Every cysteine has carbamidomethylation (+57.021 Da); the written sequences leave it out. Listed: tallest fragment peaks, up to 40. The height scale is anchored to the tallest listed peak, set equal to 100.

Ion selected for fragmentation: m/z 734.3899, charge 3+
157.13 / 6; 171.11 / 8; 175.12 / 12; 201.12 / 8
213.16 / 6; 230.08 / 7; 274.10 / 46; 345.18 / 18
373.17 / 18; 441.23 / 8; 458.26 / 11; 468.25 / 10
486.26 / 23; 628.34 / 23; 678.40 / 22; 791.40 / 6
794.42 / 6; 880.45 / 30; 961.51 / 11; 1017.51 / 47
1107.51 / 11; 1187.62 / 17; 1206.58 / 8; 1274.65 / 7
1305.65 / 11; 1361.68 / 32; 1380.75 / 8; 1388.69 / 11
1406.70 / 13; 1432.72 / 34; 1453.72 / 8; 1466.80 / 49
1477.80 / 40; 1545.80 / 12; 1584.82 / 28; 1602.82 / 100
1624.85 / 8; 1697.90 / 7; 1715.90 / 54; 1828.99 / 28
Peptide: TGDVLIGLASSGIHSN(deam)GFSLVR - 95%
Mass error: -0.4 ppm; Bond coverage: 13 of 21; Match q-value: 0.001; Precursor neutral mass: 2200.148 Da; Residues the ladder does not order: T1-D3, G12-I13, S15-N16, G17-V21
Marked peaks: int. IG 171.11, y1 175.12, int. SL 201.12, int. VL 213.16, b3 274.10, a4 345.18, b4 373.17, a5 458.26, b5-H2O 468.25, b5 486.26, y6 678.40, y8 880.45, y9 1017.51, y11 1187.62, y12 1274.65, y13 1361.68, y14 1432.72, y15 1545.80, y16-H2O 1584.82, y16 1602.82, y17-H2O 1697.90, y17 1715.90, y18 1828.99

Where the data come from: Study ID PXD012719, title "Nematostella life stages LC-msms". Sample organism: Nematostella vectensis. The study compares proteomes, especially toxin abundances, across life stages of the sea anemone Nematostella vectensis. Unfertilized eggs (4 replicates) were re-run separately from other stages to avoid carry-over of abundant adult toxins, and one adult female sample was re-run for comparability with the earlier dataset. Digest: trypsin. Mass spectrometer: Q Exactive. Where isotope peaks gave a fragment's charge, it was converted to its singly charged m/z.